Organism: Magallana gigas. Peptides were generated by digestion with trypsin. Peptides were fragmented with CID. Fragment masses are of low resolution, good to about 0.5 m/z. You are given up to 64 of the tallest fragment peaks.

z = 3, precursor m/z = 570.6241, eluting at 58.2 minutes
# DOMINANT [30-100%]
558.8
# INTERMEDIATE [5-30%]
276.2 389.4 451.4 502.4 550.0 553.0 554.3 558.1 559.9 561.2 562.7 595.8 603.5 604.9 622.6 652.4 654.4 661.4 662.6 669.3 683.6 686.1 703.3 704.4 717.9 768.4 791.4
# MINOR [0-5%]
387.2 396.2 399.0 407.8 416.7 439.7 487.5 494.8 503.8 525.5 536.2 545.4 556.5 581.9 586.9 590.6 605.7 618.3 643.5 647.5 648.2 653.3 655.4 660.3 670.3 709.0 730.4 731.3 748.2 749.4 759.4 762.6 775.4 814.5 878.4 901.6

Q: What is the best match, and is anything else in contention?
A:
1) RAFDDWSQTTILTR, very strong

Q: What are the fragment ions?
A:
y2+: 276.2
y3+: 389.4
y7++: 416.7
b7++: 439.7
y4+: 502.4
b8++: 503.8
b9++: 554.3
b10-H2O++: 595.8
y5+: 603.5
b10++: 604.9
b11-H2O++: 652.4
b11++: 661.4
y6+: 704.4
b12++: 717.9
b13++ or y13-H2O++: 768.4
b6+: 791.4
b7+: 878.4

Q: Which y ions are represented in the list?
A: y2, y3, y4, y5, y6 and y7.

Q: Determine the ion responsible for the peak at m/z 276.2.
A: The ion y2+ gives the peak at m/z 276.2; it corresponds to the last 2 residues (TR), charge 1+.

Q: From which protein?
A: methylmalonate-semialdehyde dehydrogenase (CoA acylating) (CGI_10016140, K1R252), residues 79 to 92 (shared; other genes: 3).

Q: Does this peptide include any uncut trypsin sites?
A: 1, C-terminal to R1.